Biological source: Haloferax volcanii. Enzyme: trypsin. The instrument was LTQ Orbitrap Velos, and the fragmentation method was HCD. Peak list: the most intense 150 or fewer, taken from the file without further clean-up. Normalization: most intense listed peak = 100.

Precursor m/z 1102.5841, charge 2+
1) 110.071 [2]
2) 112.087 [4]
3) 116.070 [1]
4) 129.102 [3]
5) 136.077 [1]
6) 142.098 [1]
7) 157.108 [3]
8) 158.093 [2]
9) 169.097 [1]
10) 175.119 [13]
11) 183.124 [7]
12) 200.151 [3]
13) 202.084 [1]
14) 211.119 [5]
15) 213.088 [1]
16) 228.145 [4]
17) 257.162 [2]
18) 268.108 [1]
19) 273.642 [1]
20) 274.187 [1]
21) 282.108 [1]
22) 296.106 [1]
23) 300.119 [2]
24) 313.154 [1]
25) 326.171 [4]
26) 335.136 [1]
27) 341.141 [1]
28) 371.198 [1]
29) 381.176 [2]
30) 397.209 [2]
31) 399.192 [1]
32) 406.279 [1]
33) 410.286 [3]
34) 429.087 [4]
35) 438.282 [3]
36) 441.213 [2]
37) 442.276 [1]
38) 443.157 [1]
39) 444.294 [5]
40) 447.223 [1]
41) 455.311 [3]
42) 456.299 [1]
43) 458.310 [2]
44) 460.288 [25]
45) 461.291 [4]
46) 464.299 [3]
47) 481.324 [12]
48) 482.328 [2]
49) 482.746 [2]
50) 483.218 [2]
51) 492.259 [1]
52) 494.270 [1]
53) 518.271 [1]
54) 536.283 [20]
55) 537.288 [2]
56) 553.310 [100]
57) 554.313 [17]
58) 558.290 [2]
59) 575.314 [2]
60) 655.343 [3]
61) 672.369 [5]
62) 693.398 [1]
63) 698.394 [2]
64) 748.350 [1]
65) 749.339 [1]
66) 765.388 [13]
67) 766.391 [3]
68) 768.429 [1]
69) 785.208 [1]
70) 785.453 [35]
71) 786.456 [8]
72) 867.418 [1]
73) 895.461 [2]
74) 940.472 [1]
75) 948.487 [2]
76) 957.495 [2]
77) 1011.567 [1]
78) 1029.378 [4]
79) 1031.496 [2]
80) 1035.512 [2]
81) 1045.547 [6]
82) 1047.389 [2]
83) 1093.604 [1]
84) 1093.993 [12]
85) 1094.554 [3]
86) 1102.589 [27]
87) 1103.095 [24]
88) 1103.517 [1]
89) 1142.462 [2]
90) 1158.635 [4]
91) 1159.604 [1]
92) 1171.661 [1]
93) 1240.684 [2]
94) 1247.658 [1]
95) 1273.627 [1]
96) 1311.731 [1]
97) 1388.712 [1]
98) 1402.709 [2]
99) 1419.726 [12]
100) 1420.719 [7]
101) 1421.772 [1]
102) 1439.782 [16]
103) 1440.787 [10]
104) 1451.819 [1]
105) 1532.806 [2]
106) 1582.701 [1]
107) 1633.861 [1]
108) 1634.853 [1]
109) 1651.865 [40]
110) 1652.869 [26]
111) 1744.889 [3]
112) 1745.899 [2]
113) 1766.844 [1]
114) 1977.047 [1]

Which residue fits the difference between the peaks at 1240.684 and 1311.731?
The gap equals 71.047 and corresponds to alanine (A), which has a residue mass of 71.037.

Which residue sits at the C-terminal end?
Arginine (R)

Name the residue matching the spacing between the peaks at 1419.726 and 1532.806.
Gap: 113.080 | Match: leucine or isoleucine (L/I) | Residue mass: 113.084

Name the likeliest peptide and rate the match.
RAPLDPDGAAAVLGDLPDSVVR [0.99]

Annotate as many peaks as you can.
ion	m/z
y_1+	175.119
y_2+	274.187
y_4+	460.288
y_5+	575.314
y_6+	672.369
y_7+	785.453
y_9+	957.495
y_12+	1240.684
y_13+	1311.731
y_15+	1439.782
y_17+	1651.865
y_20+	1977.047
b_2+	228.145
b_4+	438.282
b_5+	553.310
b_7+	765.388
b_11+	1035.512
b_15+	1419.726
b_16+	1532.806
b_18+	1744.889
y_1-H2O+	157.108
y_1-NH3+	158.093
y_2-NH3+	257.162
y_4-H2O+	442.276
y_5-NH3+	558.290
y_6-NH3+	655.343
y_7-NH3+	768.429
y_9-NH3+	940.472
y_15-H2O+	1421.772
y_17-H2O+	1633.861
b_2-NH3+	211.119
b_5-NH3+	536.283
b_15-NH3+	1402.709
a_2+	200.151
a_4+	410.286
prec++	1102.589
AP internal	169.097
DP internal	213.088
PDS-H2O internal	282.108
PDS internal	300.119
PLD internal	326.171
APLD internal	397.209
PDGAAA internal	483.218
Imm-R-NH3	112.087
y_4+ 13C	461.291
b_5-NH3+ 13C	537.288
b_5+ 13C	554.313
b_7+ 13C	766.391
y_7+ 13C	786.456
prec++ 13C	1103.095
b_15+ 13C	1420.719
y_15+ 13C	1440.787
y_17-H2O+ 13C	1634.853
y_17+ 13C	1652.869
b_18+ 13C	1745.899

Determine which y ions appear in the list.
y1, y2, y4, y5, y6, y7, y9, y12, y13, y15, y17 and y20.

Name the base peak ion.
m/z: 553.310 | Ion: b_5+ | Description: the first 5 residues (RAPLD), charge 1+

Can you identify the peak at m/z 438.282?
The peak at m/z 438.282 is the ion b_4+, which here means the first 4 residues (RAPL), charge 1+.

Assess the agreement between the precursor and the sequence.
Theoretical m/z = 1102.5871, thus error = -2.7 ppm.